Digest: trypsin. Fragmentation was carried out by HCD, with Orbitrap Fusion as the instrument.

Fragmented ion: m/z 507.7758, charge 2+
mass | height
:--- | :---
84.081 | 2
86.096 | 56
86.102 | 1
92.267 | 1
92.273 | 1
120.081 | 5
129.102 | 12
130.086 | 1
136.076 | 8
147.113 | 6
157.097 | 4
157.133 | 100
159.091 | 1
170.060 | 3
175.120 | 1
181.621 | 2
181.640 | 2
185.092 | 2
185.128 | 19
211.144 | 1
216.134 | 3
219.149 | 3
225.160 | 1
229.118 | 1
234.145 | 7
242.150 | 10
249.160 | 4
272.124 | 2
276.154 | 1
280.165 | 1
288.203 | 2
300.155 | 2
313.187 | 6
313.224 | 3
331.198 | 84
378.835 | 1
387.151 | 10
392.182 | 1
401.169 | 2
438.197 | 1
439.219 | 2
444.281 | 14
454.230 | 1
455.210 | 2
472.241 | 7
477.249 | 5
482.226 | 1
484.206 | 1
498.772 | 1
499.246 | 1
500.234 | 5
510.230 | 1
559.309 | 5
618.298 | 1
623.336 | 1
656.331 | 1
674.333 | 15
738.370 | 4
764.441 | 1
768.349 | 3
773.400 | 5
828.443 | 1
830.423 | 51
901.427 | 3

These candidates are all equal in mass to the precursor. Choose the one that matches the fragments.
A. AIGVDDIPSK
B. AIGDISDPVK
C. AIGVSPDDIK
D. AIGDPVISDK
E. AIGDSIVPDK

Option A. Ion matches (b and y): 10 for A, 5 for B, 6 for C, 6 for D and 5 for E.

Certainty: very strong
Assignments: 147.113 [y1] | 234.145 [y2] | 331.198 [y3] | 444.281 [y4] | 559.309 [y5] | 674.333 [y6] | 773.400 [y7] | 830.423 [y8] | 185.128 [b2] | 242.150 [b3] | 129.102 [y1-H2O] | 130.086 [y1-NH3] | 216.134 [y2-H2O] | 313.187 [y3-H2O] | 656.331 [y6-H2O] | 157.133 [a2] | 498.772 [p-H2O^2] | 157.097 [internal GV] | 185.092 [internal PS] | 211.144 [internal IP] | 229.118 [internal DI] | 272.124 [internal GVD] | 387.151 [internal GVDD] | 84.081 [immonium K-NH3] | 86.096 [immonium L/I]